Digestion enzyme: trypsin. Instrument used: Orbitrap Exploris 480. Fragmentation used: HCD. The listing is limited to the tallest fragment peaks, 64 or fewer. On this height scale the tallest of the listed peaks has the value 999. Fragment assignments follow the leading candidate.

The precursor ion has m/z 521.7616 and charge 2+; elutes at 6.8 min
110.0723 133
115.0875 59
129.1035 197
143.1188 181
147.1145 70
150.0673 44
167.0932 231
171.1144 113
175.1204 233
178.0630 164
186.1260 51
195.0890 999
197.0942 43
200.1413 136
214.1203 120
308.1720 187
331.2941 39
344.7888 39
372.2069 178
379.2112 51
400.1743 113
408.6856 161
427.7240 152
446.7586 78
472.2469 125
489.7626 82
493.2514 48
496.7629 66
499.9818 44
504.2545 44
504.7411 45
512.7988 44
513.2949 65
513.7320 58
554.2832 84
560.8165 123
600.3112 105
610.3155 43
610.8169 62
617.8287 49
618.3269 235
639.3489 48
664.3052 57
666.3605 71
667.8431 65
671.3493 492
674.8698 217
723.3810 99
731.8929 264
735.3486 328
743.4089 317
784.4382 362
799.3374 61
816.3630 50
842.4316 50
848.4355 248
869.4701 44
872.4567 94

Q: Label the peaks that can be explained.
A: 110.07 -> Imm-H | 167.09 -> a_2 | 175.12 -> y_1 | 195.09 -> b_2 | 308.17 -> b_3 | 379.21 -> b_4 | 489.76 -> p-CH4SO 2+ | 493.25 -> y_8 2+ | 600.31 -> y_5-CH4SO | 671.35 -> y_6-CH4SO | 735.35 -> y_6 | 784.44 -> y_7-CH4SO | 848.44 -> y_7

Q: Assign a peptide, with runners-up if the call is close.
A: GHIAM(+15.99)DNIR
Reliability: 0.99